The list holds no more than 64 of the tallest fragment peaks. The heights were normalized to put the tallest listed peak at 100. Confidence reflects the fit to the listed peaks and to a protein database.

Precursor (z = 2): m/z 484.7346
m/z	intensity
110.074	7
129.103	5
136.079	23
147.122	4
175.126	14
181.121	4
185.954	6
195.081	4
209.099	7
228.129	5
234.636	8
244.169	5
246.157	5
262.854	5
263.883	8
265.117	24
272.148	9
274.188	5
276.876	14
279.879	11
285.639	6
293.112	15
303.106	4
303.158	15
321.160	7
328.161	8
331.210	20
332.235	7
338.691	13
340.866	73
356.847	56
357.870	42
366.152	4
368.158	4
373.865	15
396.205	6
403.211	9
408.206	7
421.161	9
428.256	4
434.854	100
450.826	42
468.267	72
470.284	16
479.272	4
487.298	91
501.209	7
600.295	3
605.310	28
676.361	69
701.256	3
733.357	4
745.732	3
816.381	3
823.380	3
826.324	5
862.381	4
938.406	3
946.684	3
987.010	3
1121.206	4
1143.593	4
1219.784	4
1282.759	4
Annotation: -
Peptide call: unidentified
Neutral mass: 967.455 Da

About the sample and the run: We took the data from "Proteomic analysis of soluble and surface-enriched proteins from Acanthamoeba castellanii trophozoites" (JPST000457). The proteins underwent trypsin digestion.